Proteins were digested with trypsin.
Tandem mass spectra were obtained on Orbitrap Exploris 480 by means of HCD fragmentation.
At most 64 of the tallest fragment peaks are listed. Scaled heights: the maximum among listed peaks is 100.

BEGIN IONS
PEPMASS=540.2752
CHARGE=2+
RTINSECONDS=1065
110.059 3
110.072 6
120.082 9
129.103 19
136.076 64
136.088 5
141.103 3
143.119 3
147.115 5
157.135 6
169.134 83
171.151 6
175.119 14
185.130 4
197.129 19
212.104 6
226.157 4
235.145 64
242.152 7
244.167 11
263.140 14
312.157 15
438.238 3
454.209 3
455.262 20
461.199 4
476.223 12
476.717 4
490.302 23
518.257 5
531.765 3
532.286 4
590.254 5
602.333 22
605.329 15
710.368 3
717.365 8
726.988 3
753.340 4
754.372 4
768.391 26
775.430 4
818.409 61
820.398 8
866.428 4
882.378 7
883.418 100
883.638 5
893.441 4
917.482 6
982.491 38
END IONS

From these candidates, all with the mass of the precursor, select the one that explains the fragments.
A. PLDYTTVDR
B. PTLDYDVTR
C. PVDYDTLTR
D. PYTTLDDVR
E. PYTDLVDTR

C. Number of matched b and y ions: 3 for A, 2 for B, 9 for C, 2 for D and 2 for E.

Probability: 99%
Fragment matches:
136.076,imm(Y)
169.134,a2+
175.119,y1+
197.129,b2+
312.157,b3+
490.302,y4+
531.765,parent-NH3++
590.254,b5+
605.329,y5+
768.391,y6+
883.418,y7+
982.491,y8+